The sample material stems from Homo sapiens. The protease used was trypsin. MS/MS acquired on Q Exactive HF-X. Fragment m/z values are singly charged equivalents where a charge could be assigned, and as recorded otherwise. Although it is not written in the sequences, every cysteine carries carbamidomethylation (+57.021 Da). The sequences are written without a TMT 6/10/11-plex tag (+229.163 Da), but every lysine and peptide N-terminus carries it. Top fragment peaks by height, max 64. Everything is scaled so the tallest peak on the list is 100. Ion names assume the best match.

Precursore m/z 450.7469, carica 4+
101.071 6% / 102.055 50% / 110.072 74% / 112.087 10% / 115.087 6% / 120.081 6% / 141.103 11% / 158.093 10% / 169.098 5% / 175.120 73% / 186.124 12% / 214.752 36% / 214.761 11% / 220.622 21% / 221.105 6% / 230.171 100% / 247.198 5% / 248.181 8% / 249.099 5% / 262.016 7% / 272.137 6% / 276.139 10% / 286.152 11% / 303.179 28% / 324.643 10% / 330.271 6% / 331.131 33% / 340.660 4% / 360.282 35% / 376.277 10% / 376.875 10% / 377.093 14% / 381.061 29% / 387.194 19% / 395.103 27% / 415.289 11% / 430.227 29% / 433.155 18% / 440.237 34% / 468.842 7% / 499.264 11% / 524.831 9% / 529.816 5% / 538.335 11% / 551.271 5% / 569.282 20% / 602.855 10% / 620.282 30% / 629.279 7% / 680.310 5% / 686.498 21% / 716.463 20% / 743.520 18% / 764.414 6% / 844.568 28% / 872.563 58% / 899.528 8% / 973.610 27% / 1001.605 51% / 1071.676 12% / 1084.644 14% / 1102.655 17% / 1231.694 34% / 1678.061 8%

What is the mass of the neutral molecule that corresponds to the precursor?
It is 1798.958 Da, since (m/z − 1.00728) × 4 gives that value.

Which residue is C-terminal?
R, that is, arginine.

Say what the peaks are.
175.120,y1
303.179,y2
440.237,y3
220.622,y3^2+
569.282,y4
686.498,b2
743.520,b3
872.563,b4
1001.605,b5
1102.655,b6
1231.694,b7
158.093,y1-NH3
286.152,y2-NH3
551.271,y4-H2O
276.139,y4-H2O^2+
680.310,y5-H2O
340.660,y5-H2O^2+
1084.644,b6-H2O
844.568,a4
973.610,a5
415.289,int KG
101.071,Q immonium
102.055,E immonium
110.072,H immonium
112.087,R-NH3 immonium
230.171,intact tag

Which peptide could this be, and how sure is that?
VKGEETEEHQR (0.99)

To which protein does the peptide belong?
Protein PRR14L (PRR14L, Q5THK1), residues 1333 to 1343.

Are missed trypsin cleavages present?
Yes: after K2 (1 in all).

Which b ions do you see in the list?
b2, b3, b4, b5, b6 and b7.

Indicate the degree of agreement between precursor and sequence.
Calc. m/z 450.7468, error +0.3 ppm.